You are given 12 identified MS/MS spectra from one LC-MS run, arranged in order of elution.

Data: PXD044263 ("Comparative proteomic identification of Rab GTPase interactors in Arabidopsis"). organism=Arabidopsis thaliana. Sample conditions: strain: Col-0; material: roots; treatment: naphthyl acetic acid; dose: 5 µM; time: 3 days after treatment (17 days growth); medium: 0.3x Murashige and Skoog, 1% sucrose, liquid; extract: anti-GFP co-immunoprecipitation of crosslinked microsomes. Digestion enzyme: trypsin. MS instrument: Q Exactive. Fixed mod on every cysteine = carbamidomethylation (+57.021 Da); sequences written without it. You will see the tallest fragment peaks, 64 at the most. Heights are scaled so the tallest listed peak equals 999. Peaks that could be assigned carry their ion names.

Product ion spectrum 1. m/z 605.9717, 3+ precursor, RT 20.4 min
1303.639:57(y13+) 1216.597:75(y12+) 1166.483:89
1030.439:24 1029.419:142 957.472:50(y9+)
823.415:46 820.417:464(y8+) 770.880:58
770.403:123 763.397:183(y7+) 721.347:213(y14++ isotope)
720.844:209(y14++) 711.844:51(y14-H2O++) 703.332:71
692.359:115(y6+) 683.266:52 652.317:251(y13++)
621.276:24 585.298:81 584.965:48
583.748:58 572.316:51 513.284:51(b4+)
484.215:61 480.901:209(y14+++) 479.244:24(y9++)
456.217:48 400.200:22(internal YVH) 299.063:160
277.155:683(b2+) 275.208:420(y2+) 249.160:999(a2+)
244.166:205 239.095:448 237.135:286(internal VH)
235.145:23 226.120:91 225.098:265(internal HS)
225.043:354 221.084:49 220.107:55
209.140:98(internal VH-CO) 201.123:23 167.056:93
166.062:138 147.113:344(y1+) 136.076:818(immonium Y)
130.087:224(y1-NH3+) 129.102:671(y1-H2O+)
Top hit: LYVHSATSHGATSNDKK
Match confidence: near certain, 99%
Not ruled out: n/a
Mods: none | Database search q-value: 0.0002

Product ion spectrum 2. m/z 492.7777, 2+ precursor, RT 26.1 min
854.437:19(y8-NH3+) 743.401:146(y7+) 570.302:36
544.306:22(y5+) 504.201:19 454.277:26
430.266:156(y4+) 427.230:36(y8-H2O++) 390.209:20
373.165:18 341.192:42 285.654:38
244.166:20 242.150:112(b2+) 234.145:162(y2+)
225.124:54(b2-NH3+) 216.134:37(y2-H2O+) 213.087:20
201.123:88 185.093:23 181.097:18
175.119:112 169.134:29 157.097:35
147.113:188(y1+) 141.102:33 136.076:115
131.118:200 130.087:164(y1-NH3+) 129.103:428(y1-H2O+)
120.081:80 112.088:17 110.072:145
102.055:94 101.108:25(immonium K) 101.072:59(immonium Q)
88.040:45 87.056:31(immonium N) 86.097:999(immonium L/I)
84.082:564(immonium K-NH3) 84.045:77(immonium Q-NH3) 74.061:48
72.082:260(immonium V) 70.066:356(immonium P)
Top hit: LQAQNPVSK
Match confidence: near certain, 99%
Not ruled out: n/a
Mods: none | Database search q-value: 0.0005

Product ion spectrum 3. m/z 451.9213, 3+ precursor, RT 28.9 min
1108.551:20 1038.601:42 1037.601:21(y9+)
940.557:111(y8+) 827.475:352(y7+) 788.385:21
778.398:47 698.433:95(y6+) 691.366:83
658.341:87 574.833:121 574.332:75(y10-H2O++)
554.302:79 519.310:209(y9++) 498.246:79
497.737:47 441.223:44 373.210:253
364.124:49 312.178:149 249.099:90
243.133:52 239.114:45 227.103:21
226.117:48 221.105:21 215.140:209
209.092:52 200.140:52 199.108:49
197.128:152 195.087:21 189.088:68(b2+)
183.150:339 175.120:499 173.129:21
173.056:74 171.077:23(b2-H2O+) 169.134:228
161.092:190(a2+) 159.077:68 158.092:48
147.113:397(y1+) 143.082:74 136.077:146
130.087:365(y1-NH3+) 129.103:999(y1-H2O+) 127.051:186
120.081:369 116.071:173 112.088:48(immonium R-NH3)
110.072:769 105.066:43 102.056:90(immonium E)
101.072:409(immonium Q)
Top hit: TSQPIEQRPGIK
Match confidence: near certain, 99%
Not ruled out: n/a
Mods: none | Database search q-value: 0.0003
Apparently also in the isolation window: ATTHPVVSDKLSDKSHIEHR, 5+, precursor 452.24. Ions: y1+ 175.120, y2+ 312.178, y3+ 441.223, y4+ 554.302, y5+ 691.366, y6+ 778.398, y9+ 1108.551

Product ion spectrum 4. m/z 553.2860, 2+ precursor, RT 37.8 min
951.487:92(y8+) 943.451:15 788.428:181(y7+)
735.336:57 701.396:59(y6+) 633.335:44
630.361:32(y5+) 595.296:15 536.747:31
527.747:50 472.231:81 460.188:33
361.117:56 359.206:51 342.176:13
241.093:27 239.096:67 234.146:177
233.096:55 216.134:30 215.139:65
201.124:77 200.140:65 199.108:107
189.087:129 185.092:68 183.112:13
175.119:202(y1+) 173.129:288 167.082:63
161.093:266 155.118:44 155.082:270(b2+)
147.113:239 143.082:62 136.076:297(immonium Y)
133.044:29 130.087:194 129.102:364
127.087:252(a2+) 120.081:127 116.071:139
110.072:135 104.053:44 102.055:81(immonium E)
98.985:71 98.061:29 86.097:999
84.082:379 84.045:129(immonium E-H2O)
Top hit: GPYSAEQVVR
Match confidence: near certain, 99%
Not ruled out: n/a
Mods: none | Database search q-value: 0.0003

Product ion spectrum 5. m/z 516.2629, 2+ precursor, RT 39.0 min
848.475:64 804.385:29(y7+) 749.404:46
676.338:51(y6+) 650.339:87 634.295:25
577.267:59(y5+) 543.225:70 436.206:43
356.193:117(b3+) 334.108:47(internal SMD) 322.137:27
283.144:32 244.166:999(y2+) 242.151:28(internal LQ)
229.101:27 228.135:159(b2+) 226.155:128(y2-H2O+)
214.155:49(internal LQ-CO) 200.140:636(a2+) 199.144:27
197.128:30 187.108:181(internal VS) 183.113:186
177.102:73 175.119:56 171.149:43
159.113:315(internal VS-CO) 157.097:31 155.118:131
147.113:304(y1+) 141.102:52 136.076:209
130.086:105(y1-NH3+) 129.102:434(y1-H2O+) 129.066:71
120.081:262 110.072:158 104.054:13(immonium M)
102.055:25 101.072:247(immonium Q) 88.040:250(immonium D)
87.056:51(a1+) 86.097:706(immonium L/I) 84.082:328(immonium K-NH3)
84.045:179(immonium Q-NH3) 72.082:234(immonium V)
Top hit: NLQVSMDPK
Match confidence: near certain, 99%
Not ruled out: n/a
Mods: none | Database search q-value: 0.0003

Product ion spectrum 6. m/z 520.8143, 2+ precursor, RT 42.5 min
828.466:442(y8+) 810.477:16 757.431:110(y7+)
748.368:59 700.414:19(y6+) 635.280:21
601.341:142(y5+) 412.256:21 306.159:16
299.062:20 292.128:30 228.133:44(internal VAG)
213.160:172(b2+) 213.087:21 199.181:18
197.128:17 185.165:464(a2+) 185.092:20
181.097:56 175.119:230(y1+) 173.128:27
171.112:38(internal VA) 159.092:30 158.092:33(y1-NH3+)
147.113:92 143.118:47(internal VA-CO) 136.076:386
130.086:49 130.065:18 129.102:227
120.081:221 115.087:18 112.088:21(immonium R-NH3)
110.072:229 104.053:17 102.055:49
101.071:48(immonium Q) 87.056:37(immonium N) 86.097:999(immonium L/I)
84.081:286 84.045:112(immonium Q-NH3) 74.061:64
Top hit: LVAGVNAQLR
Match confidence: near certain, 99%
Not ruled out: n/a
Mods: none | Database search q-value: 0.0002

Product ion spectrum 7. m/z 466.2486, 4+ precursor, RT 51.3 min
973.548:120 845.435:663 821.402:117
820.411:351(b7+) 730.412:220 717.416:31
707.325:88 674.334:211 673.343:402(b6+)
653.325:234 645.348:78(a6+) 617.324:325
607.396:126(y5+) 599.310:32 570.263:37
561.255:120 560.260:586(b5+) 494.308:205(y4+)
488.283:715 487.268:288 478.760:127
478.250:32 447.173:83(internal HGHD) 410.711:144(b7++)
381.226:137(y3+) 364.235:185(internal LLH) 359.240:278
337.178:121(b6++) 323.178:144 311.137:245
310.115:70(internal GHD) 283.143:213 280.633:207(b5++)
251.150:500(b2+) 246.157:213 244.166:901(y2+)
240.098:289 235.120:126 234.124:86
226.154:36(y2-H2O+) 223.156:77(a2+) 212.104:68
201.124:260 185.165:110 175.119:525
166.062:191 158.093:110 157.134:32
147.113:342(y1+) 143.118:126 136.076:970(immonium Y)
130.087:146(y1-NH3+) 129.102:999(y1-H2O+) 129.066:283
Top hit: IHGHDIFYSNALLHPK
Match confidence: near certain, 99%
Not ruled out: n/a
Mods: none | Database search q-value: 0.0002

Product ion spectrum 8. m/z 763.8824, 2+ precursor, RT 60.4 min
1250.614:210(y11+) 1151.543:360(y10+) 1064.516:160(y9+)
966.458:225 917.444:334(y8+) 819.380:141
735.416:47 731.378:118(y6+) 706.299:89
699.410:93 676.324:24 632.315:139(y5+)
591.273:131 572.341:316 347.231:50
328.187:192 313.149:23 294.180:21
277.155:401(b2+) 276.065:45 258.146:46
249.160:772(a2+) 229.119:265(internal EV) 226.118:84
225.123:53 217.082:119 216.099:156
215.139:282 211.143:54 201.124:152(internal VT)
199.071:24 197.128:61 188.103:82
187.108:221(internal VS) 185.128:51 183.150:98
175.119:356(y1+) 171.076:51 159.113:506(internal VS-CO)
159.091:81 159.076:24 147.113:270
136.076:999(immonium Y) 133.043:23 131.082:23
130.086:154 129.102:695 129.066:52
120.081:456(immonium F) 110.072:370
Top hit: YIVSFGEVTNNQR
Match confidence: near certain, 99%
Not ruled out: n/a
Mods: none | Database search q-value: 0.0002
Apparently also in the isolation window: NTDDLFLDEESAR, 2+, precursor 762.84. Ions: b2+ 216.099, y5+ 591.273, b6+ 706.299, y7+ 819.380, y8+ 966.458

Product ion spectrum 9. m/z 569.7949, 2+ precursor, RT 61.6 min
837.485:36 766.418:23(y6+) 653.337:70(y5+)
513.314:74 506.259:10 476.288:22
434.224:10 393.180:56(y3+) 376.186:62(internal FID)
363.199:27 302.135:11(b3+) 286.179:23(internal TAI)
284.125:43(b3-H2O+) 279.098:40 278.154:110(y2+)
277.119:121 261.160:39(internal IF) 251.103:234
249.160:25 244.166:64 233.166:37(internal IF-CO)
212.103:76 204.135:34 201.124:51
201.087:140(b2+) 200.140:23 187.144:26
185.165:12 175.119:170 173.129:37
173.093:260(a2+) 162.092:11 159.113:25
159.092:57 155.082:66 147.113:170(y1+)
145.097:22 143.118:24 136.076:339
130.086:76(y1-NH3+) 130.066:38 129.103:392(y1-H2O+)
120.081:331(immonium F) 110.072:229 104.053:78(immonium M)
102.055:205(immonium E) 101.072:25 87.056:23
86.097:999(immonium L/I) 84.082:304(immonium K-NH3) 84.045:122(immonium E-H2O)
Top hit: AETAIFIDMK
Match confidence: near certain, 99%
Not ruled out: n/a
Mods: none | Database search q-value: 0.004

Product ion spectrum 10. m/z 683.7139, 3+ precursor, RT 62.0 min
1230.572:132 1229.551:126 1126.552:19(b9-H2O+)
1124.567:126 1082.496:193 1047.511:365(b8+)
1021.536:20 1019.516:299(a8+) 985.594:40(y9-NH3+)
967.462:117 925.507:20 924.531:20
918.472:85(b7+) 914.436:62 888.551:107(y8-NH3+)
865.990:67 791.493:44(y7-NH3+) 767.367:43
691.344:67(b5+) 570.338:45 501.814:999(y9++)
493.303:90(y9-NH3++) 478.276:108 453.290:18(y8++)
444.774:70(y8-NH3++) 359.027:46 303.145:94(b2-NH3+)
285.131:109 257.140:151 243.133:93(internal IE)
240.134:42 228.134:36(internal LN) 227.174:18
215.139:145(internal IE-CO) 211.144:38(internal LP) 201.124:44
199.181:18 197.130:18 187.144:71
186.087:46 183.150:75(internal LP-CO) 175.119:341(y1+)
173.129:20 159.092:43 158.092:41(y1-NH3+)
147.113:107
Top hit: YRIEELNEPPPRLPGIR
Match confidence: very likely, 90%
Not ruled out: n/a
Mods: none | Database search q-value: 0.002

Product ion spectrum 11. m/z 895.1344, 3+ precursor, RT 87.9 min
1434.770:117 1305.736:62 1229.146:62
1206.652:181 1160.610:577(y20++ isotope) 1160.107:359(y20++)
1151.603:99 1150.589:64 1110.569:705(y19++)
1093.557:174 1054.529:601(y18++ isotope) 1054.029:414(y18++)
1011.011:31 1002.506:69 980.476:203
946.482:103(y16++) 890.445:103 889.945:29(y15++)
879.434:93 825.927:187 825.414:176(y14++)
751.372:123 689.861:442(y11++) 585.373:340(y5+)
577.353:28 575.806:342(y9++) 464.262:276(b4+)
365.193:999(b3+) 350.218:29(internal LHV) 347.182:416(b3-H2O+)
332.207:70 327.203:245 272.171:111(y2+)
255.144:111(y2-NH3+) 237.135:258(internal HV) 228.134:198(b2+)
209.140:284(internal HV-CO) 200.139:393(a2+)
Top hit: NLHVLSQLEGVDLDMYRDTVLPR
Match confidence: near certain, 99%
Not ruled out: n/a
Mods: none | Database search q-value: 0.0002

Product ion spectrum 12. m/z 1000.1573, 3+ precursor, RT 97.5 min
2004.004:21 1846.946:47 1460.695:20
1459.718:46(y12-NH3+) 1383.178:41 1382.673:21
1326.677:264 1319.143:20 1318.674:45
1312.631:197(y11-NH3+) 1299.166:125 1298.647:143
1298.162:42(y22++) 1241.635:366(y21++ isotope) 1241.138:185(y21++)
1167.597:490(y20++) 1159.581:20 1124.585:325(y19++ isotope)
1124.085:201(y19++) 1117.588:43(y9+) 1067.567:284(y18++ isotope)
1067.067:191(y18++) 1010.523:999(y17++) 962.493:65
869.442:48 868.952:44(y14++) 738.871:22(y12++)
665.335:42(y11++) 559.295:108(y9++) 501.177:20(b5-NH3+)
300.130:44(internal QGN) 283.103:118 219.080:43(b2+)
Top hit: SMQGNFSNLPSVFLFPDREVLCLGDR
Match confidence: very likely, 90%
Not ruled out: n/a
Mods: only the fixed ones | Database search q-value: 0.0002